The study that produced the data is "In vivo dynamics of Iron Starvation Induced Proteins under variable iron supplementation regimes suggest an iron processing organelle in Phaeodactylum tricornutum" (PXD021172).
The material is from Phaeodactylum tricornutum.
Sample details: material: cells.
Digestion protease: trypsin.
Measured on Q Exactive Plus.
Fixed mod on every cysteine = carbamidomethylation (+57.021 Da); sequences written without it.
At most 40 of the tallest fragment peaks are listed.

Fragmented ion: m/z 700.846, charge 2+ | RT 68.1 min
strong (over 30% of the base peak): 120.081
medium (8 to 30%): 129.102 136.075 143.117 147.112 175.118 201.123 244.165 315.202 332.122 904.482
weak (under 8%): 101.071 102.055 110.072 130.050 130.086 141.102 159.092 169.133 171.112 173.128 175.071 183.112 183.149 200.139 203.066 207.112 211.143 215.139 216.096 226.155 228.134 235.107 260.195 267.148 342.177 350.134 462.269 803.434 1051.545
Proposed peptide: DSFFTNNLFAPK
Probability correct: 0.99
Modified residues: none
Molecular formula: C66H93N15O19
Theoretical neutral mass: 1399.6772 Da
Explained intensity: 71%
From protein: Uncharacterized protein (PTTT1_LOCUS18543, A0A8J9T1M9)
Precursor neutral mass: 1399.677 Da
Residues whose order the peaks leave open: D1-S2, N6-L8
Peaks accounted for: 147.112 y1; 244.165 y2; 315.202 y3; 462.269 y4; 803.434 y7; 904.482 y8; 1051.545 y9; 203.066 b2; 350.134 b3; 129.102 y1-H2O; 130.086 y1-NH3; 226.155 y2-H2O; 332.122 b3-H2O; 175.071 a2; 200.139 internal NL-CO; 207.112 internal SF-CO; 216.096 internal TN; 228.134 internal NL; 235.107 internal SF; 342.177 internal NNL; 120.081 Imm-F